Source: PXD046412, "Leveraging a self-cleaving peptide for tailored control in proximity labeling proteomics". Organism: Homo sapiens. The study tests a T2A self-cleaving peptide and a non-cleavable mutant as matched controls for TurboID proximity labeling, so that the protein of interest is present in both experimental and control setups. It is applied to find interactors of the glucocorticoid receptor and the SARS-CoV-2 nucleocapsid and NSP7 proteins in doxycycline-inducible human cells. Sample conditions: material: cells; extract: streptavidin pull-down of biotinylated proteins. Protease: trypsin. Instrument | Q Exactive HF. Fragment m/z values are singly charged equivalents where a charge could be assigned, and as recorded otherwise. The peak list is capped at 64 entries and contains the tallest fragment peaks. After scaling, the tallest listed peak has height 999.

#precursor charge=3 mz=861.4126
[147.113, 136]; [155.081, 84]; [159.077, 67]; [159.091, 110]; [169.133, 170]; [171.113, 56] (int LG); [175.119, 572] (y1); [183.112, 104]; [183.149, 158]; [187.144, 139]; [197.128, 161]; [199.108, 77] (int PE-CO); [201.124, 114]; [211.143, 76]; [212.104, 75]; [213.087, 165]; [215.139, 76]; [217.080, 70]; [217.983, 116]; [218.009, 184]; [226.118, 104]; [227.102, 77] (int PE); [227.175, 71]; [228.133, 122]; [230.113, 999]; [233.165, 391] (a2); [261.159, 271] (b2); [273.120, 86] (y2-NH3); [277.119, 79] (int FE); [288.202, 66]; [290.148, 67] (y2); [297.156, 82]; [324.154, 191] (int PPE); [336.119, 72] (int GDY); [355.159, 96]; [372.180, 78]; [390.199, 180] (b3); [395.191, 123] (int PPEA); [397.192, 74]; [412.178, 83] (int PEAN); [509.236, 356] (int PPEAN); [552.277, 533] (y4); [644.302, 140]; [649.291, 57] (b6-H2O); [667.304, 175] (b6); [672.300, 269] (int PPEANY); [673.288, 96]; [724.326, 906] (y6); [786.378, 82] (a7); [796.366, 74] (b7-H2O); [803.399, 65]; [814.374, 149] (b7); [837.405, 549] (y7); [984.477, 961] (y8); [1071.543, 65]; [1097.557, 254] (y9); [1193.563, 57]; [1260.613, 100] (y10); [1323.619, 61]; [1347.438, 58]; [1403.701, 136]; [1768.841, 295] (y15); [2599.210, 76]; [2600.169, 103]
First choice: LFEYGGFPPEANYLFLGDYVDR
ID confidence: high, 99%
Modifications: none
Monoisotopic mass: 2581.2165 Da
Error: -0.2 ppm
Share of listed intensity explained: 61%
Cleavages seen: 12 of 21
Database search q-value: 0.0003
From protein: Serine/threonine-protein phosphatase PP1-beta catalytic subunit (PPP1CB, P62140)
Location: 74-95
Protein's organism: Homo sapiens
Observed mass: 2581.216 Da
Residues whose order the peaks leave open: L1-F2, Y4-G6, P8-N12, G17-D18, Y19-V20